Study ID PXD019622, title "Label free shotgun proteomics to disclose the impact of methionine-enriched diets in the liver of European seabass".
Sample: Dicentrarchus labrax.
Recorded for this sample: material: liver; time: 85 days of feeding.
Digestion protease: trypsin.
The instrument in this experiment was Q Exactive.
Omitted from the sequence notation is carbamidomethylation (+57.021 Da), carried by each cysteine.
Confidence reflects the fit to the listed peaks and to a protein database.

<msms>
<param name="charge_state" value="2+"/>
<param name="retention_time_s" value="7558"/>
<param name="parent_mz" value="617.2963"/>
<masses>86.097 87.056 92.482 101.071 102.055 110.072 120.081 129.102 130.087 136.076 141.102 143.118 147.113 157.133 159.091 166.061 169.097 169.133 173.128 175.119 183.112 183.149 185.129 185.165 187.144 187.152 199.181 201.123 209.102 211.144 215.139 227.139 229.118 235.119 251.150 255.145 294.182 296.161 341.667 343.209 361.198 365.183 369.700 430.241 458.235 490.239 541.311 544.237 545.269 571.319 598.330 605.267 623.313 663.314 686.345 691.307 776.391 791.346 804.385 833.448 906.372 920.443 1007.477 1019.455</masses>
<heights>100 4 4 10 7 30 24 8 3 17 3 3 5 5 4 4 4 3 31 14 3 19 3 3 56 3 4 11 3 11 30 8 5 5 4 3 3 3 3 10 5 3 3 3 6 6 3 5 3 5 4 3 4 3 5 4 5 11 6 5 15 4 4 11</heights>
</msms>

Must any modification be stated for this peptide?
No, none.

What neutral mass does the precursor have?
It comes to 1232.578 Da, via (m/z − 1.00728) × 2.

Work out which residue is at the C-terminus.
Arginine, written R.

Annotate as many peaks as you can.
{"imm(L/I)": 86.097, "a2": 187.144, "b2": 215.139, "y6": 906.372, "y1": 175.119, "y7": 1019.455, "int(LD-CO)": 201.123, "y5": 791.346, "imm(E)": 102.055, "y3": 490.239, "y2": 361.198, "int(LD)": 229.118, "imm(W)": 159.091, "y4": 605.267}

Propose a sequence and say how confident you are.
TLLDWDEWR - confident, 99%

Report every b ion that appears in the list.
b2.

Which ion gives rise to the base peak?
That peak, m/z 86.097, is imm(L/I): the immonium ion of leucine or isoleucine.

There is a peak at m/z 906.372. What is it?
The peak at m/z 906.372 is y6: the last 6 residues (DWDEWR), charge 1+.

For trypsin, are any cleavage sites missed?
None were missed.